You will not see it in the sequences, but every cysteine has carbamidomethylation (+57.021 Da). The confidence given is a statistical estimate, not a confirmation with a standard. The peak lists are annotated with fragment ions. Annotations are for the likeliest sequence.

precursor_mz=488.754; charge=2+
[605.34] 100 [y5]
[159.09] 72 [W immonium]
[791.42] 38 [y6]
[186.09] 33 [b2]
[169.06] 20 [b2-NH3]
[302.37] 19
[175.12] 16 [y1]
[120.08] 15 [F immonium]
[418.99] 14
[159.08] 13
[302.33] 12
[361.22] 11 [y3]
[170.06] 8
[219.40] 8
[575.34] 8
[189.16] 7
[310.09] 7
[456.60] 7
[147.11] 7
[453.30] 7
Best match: GQWPFSVR - 98%
Modifications: none | Explained intensity: 72% | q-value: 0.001 | Organism: Saccharomyces cerevisiae | Observed mass: 975.493 Da

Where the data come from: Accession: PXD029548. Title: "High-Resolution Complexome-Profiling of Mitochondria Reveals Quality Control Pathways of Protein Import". The sample was obtained from Saccharomyces cerevisiae. Sample details: material: isolated mitochondria; extract: digitonin-solubilised protein complexes, blue native gel slice; fraction: gel slice 113. Peptides were produced with trypsin as the protease. Acquisition instrument: Orbitrap Exploris 480.